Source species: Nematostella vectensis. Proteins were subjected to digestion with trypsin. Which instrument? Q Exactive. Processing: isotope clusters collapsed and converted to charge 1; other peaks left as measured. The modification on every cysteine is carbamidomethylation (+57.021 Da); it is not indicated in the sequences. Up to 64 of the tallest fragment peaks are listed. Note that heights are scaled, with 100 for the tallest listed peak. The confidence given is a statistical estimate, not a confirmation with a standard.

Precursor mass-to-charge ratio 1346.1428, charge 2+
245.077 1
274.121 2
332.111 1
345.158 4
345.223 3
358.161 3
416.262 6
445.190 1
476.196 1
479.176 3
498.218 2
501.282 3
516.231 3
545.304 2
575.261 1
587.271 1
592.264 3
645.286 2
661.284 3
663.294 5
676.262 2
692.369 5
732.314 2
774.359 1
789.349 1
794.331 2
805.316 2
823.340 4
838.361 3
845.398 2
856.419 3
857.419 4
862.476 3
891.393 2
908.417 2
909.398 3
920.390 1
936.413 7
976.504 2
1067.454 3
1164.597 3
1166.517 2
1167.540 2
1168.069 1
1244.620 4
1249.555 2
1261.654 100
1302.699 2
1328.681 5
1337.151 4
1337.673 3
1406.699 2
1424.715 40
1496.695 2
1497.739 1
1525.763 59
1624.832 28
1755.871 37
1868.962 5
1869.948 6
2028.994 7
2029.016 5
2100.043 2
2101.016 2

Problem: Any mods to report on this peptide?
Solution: Modifications to report: none.

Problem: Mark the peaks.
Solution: 245.077 (int(DE)), 274.121 (int(CI)), 332.111 (int(SDE)), 345.158 (int(LAC)), 345.223 (y3), 358.161 (int(DEL)), 416.262 (y4), 445.190 (int(SDEL)), 476.196 (int(ACIM)), 479.176 (b4), 545.304 (y5), 592.264 (b5), 645.286 (b6-H2O), 663.294 (b6), 692.369 (y6), 805.316 (b7-H2O), 823.340 (b7), 862.476 (y8), 908.417 (a8), 936.413 (b8), 1067.454 (b9), 1164.597 (y11), 1166.517 (b10), 1244.620 (y12-NH3), 1249.555 (b11-H2O), 1261.654 (y12), 1337.151 (parent-H2O²⁺), 1406.699 (y13-H2O), 1424.715 (y13), 1525.763 (y14), 1624.832 (y15), 1755.871 (y16), 1868.962 (y17), 2028.994 (y18), 2100.043 (y19)

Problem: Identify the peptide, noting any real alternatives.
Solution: FSDELACIMVTYPSTNGIFEAGIR, 99%

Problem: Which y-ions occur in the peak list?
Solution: y3, y4, y5, y6, y8, y11, y12, y13, y14, y15, y16, y17, y18 and y19.

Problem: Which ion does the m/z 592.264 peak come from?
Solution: The annotation at m/z 592.264 is b5, which stands for the first 5 residues (FSDEL), charge 1+.

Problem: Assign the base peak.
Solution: m/z 1261.654 is y12: the last 12 residues (PSTNGIFEAGIR), charge 1+.